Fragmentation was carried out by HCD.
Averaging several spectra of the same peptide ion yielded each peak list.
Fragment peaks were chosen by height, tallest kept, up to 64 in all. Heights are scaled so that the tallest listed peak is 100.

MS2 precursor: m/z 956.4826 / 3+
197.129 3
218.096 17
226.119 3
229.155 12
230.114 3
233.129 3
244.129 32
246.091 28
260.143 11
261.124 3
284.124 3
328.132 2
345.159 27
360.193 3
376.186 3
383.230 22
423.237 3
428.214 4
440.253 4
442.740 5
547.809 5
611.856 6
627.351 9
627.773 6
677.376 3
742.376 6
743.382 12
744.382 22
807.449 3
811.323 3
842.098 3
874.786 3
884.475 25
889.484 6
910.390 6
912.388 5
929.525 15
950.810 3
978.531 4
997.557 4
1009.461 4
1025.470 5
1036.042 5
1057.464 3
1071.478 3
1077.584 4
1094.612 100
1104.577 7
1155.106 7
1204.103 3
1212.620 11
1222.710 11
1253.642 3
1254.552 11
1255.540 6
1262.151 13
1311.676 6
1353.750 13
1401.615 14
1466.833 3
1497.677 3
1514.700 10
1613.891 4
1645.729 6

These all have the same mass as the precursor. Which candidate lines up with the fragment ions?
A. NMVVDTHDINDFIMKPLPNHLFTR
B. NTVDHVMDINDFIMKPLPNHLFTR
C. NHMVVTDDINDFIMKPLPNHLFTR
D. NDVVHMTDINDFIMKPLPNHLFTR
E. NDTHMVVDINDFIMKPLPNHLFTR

Option A, NMVVDTHDINDFIMKPLPNHLFTR. Compare the matched b and y ions: 29 for A, 23 for B, 22 for C, 23 for D and 22 for E.

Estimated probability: 99%
Fragment ions: a2 (218.096), b2 (246.091), MK internal (260.143), b3-NH3 (328.132), b3 (345.159), DFI internal (376.186), y3 (423.237), y7++ (442.740), y9++ (547.809), y10++ (611.856), b11++ (627.773), y11++ (677.376), y13++ (807.449), y22+++ (874.786), y7 (884.475), b8 (912.388), parent-NH3+++ (950.810), y16++ (978.531), y8 (997.557), b9 (1025.470), y17++ (1036.042), y9-NH3 (1077.584), y9 (1094.612), y18++ (1104.577), y19++ (1155.106), y20-NH3++ (1204.103), y20++ (1212.620), y10 (1222.710), y21-NH3++ (1253.642), b11 (1254.552), b11 M+1 (1255.540), y21++ (1262.151), y22++ (1311.676), y11 (1353.750), b12 (1401.615), y12 (1466.833), b13-NH3 (1497.677), b13 (1514.700), y13 (1613.891), b14 (1645.729)